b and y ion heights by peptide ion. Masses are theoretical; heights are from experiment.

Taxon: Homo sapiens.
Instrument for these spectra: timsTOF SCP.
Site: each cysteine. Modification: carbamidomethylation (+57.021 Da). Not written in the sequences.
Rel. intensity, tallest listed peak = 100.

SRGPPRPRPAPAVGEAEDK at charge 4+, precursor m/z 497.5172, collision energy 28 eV
262.140 / 57.6 <y2>; 301.162 / 35.6 <b3>; 326.188 / 57.1 <b6^2>; 391.182 / 32.5 <y3>; 452.765 / 37.7 <b8^2>; 462.219 / 75.4 <y4>;
501.291 / 61.8 <b9^2>; 536.810 / 65.4 <b10^2>; 591.262 / 36.6 <y5>; 620.320 / 75.4 <y12^2>; 620.855 / 51.3 <b12^2>; 648.284 / 100.0 <y6>;
651.369 / 46.6 <b6>; 668.846 / 83.8 <y13^2>; 670.389 / 64.9 <b13^2>; 698.900 / 52.3 <b14^2>; 747.352 / 38.2 <y7>; 748.421 / 37.7 <b7>;
763.421 / 62.3 <b15^2>; 798.940 / 32.5 <b16^2>; 818.389 / 13.6 <y8>

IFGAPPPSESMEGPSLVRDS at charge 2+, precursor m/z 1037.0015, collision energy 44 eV
261.160 / 75.9 <b2>; 318.181 / 60.2 <b3>; 377.178 / 76.7 <y3>; 389.218 / 100.0 <b4>; 486.271 / 40.6 <b5>; 583.324 / 39.8 <b6>;
830.437 / 53.4 <y8>; 896.451 / 61.7 <b9>; 959.479 / 63.1 <y9>

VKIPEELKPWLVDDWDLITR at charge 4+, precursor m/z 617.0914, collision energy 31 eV
389.251 / 100.0 <y3>; 405.242 / 60.3 <b7^2>; 502.335 / 47.1 <y4>; 617.362 / 21.7 <y5>; 667.398 / 92.6 <b11^2>; 803.441 / 34.9 <y6>;
918.468 / 24.3 <y7>